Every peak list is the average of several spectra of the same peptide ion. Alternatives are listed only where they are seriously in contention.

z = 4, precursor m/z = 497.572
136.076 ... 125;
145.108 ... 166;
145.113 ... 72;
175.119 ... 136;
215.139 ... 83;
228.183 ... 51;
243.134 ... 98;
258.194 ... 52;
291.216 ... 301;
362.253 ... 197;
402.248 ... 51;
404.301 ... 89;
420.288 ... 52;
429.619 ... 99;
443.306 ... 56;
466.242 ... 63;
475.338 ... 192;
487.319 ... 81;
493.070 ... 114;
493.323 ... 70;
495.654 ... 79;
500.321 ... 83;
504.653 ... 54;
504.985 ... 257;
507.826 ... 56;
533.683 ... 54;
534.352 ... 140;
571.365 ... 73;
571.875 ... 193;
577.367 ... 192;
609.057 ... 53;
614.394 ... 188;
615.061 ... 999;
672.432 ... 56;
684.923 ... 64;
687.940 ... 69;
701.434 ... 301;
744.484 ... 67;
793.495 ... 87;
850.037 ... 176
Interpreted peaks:
- 145.108: tag ion
- 215.139: int. EI-CO
- 243.134: int. EI
- 258.194: b1
- 291.216: y1
- 362.253: y2
- 402.248: int. K(itraq4)E
- 429.619: b7+++
- 443.306: b5++
- 475.338: y3
- 487.319: y6++
- 493.070: precursor-H2O++++
- 493.323: precursor-H2O++++ M+1
- 500.321: b3
- 504.985: b9+++
- 507.826: b6++
- 534.352: y10+++
- 577.367: y11+++
- 687.940: y8++
- 701.434: y5
- 744.484: y9++
Plausible peptides:
1. (itraq4)-LEIIK(itraq4)EK(itraq4)PELAK(itraq4) - confident
Backbone bonds with an ion: 10 of 11

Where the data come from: This one is from Plasmodium falciparum. MS/MS fragmentation: HCD.